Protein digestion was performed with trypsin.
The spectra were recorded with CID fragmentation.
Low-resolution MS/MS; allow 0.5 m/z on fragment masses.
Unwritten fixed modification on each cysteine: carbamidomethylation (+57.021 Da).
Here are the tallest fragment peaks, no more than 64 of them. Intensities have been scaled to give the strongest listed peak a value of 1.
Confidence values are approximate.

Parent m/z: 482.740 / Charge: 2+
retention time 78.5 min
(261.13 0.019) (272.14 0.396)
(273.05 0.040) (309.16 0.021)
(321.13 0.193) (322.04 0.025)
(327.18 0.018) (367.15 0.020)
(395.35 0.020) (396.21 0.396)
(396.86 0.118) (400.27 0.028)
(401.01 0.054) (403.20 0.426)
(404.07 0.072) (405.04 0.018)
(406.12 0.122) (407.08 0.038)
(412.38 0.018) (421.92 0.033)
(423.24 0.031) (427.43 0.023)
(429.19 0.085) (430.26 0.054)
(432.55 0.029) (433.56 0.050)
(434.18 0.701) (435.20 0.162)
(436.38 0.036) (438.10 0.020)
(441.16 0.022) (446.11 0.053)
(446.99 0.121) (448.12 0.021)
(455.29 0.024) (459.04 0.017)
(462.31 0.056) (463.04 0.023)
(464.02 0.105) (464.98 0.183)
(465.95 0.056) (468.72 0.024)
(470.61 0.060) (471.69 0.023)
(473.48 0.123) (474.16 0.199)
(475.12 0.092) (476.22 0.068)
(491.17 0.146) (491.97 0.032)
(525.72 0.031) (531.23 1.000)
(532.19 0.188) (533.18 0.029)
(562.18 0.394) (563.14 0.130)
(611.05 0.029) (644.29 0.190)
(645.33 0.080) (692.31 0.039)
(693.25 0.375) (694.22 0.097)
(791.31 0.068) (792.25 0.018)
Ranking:
#1 (ac)-MFLGAMPR: 99%
Elemental formula: C43H69N11O10S2 | Theoretical neutral mass: 963.4670 Da | Backbone bonds with an ion: 6 of 7
Marked peaks: 272.14 is y2 | 321.13 is b2 | 396.21 is y7++ | 403.20 is y3 | 404.07 is y3 13C | 406.12 is a3 | 434.18 is b3 | 435.20 is b3 13C | 474.16 is y4 | 491.17 is b4 | 491.97 is b4 13C | 531.23 is y5 | 532.19 is y5 13C | 562.18 is b5 | 563.14 is b5 13C | 644.29 is y6 | 645.33 is y6 13C | 693.25 is b6 | 694.22 is b6 13C | 791.31 is y7 | 792.25 is y7 13C